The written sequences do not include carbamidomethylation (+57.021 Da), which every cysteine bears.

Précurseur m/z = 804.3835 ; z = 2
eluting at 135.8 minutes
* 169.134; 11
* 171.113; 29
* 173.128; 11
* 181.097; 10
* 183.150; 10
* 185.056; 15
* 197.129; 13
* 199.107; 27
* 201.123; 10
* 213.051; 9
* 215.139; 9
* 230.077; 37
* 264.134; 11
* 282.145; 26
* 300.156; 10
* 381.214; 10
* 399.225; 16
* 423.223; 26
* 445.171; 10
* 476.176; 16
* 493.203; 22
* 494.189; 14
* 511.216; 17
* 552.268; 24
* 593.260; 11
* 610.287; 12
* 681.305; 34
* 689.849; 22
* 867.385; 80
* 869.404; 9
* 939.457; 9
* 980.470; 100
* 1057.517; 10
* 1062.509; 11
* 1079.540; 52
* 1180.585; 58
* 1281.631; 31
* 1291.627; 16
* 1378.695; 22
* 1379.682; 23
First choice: DNPTTVLWEEFEK
Match confidence: very strong
Alternatives: none
Calculated mass: 1606.7515 Da | Precursor error: +0.6 ppm | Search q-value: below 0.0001 | Source protein: Processing protease (mpp, O67308) | Observed mass: 1606.752 Da | Residues the ladder does not order: D1-N2, F11-K13
Ions assigned: 171.113: int. PT-28, 173.128: int. TV-28, 181.097: int. PT-18, 199.107: int. PT, 201.123: int. TV, 213.051: b2-17, 230.077: b2, 282.145: int. PTT-18, 300.156: int. PTT, 399.225: int. PTTV, 423.223: y3, 445.171: int. WEE, 511.216: b5-18, 552.268: y4, 610.287: b6-18, 681.305: y5, 689.849: y11(2+), 867.385: y6, 980.470: y7, 1062.509: y8-17, 1079.540: y8, 1180.585: y9, 1281.631: y10, 1378.695: y11

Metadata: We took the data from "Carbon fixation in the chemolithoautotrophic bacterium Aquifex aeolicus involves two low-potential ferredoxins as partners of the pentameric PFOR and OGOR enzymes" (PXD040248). Material from Aquifex aeolicus was analysed. Sample details: strain: VF5; material: cells; medium: SME mineral medium with H2/CO2 and thiosulfate; time: late exponential phase; extract: soluble fraction. Proteins were cut into peptides with trypsin. Which instrument and fragmentation? Q Exactive and HCD.